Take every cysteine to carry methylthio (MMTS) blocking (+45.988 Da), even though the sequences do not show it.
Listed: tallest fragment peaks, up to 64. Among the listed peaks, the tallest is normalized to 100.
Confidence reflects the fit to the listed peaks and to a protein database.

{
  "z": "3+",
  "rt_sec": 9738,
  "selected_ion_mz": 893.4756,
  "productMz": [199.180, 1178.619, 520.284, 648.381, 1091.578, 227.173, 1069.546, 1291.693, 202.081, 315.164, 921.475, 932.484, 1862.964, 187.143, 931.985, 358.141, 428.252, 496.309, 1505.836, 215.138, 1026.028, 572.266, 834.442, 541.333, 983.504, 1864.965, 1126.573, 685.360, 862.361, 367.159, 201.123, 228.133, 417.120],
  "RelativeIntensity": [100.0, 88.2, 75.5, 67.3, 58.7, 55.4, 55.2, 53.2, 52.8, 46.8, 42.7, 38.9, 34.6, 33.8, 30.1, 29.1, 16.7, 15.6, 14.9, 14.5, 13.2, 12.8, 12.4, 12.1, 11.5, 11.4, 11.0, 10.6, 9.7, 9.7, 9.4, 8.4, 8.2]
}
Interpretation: LISNLSSTPMETLLSGLSADKPFTR
Match probability: 99%
Molecular formula: C117H196N30O39S
Error: +2.0 ppm
Cleavages seen: 13 of 24
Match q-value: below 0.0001
Order not shown by the fragments: S3-N4, S7-T8, P9-E11, T12-L13, G16-L17, A19-D20, P22-R25
Peak assignments: [(199.180, "a(2)"), (1178.619, "y(11)"), (520.284, "y(4)"), (648.381, "y(5)"), (1091.578, "y(10)"), (227.173, "b(2)"), (1069.546, "y(20)^2"), (1291.693, "y(12)"), (202.081, "internal SN"), (315.164, "internal ISN"), (921.475, "y(8)"), (932.484, "y(17)^2 M+1"), (1862.964, "y(17)"), (187.143, "internal TL-28"), (931.985, "y(17)^2"), (358.141, "internal PME"), (428.252, "b(4)"), (1505.836, "y(14)"), (215.138, "internal TL"), (1026.028, "y(19)^2"), (834.442, "y(7)"), (541.333, "b(5)"), (685.360, "internal PMETLL"), (201.123, "internal IS"), (228.133, "internal NL")]

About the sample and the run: Organism(s): Saccharomyces cerevisiae. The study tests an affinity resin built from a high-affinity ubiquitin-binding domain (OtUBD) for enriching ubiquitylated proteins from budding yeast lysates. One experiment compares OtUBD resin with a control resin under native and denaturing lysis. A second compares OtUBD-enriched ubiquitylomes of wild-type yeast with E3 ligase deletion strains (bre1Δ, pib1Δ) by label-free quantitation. Experimental condition: material: whole cell lysate, affinity pulldown eluate; medium: YPD; time: mid-exponential phase. Digested with trypsin. Acquisition was done on Q Exactive.